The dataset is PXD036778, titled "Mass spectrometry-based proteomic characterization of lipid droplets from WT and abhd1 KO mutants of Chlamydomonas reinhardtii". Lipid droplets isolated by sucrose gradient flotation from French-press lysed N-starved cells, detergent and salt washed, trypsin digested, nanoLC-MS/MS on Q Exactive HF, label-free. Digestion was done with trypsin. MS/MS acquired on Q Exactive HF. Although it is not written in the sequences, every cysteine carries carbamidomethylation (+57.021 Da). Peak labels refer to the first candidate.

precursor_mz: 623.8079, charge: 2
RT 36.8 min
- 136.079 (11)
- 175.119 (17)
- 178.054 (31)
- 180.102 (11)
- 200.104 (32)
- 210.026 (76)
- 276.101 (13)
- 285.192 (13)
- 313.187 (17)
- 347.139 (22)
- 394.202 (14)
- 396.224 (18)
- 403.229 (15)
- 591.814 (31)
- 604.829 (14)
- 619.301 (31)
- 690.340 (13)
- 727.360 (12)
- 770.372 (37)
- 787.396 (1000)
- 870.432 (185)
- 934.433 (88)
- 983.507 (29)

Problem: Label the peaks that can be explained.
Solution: [(787.40, "y7+"), (870.43, "y8-CH4SO+"), (934.43, "y8+"), (770.37, "y7-NH3+"), (200.10, "b3+"), (619.30, "y5+"), (591.81, "precursor-CH4SO++"), (396.22, "b5-CH4SO+"), (175.12, "y1+"), (313.19, "b4+"), (403.23, "y3+"), (394.20, "y7++"), (690.34, "y6+"), (285.19, "a4+")]

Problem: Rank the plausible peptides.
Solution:
  GAALM(ox)PASEVER, 99%